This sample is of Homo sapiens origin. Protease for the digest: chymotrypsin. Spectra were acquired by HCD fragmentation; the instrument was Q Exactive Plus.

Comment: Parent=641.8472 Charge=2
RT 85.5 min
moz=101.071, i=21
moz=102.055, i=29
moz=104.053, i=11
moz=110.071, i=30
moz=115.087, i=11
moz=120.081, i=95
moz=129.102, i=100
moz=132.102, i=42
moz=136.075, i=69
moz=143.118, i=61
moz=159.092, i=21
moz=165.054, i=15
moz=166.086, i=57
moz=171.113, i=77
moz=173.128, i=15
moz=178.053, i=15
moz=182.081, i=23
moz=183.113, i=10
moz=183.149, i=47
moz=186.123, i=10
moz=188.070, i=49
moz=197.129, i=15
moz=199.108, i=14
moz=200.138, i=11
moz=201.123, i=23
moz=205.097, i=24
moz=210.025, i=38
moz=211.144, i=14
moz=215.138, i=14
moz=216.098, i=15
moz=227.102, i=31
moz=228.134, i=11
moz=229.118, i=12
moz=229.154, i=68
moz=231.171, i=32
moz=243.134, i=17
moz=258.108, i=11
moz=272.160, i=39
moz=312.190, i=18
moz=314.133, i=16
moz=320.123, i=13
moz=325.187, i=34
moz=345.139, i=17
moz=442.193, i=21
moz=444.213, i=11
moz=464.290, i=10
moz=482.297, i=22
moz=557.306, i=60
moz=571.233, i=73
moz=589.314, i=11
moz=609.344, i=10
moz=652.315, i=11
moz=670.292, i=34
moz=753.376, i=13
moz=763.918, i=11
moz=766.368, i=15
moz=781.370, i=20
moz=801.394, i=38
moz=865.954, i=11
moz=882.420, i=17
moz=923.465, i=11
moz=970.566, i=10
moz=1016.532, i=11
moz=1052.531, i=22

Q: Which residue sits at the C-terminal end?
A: The residue is leucine or isoleucine (L/I).

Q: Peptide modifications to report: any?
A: None.

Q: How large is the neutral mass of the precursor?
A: Subtract 1.00728 from the m/z and multiply the result by 2: 1281.680 Da.

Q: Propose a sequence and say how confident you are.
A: AVTPIPESQEVL (99%)

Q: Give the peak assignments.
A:
101.071 → imm. Q
102.055 → imm. E
132.102 → y1
143.118 → a2
171.113 → b2
231.171 → y2
272.160 → b3
312.190 → internal TPI
314.133 → internal PES
345.139 → internal ESQ
442.193 → internal PESQ
464.290 → b5-18
482.297 → b5
571.233 → internal PESQE
801.394 → y7
1052.531 → b10